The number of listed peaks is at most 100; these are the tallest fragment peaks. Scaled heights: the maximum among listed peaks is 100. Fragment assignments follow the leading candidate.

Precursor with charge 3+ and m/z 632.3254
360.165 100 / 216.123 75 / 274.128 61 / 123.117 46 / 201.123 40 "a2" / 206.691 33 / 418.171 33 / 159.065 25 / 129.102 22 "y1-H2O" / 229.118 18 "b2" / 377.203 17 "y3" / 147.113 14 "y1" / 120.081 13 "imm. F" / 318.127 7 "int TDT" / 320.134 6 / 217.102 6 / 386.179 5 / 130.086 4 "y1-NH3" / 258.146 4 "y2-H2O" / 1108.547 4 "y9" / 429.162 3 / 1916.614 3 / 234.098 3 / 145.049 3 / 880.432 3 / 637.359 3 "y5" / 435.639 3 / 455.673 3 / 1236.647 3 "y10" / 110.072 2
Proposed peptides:
1) VETDTLKDLDQFITEK, probable
Modified residues: none; Precursor mass error: -1.5 ppm; Explained intensity: 26%; Protein's organism: Pyrococcus furiosus; Precursor neutral mass: 1893.954 Da

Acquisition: Sample species: Pyrococcus furiosus. Conditions of this sample: material: His-tag affinity eluate from cell lysate; genotype: His-tagged rpoD (RNA polymerase subunit D); treatment: pulldown bait: His-tagged RNA polymerase; time: 12 hours growth; medium: half-strength SME with yeast extract, peptone, pyruvate; setting: 95 °C, anaerobic. Cleaved with trypsin. Mass spectrometer: Q Exactive HF.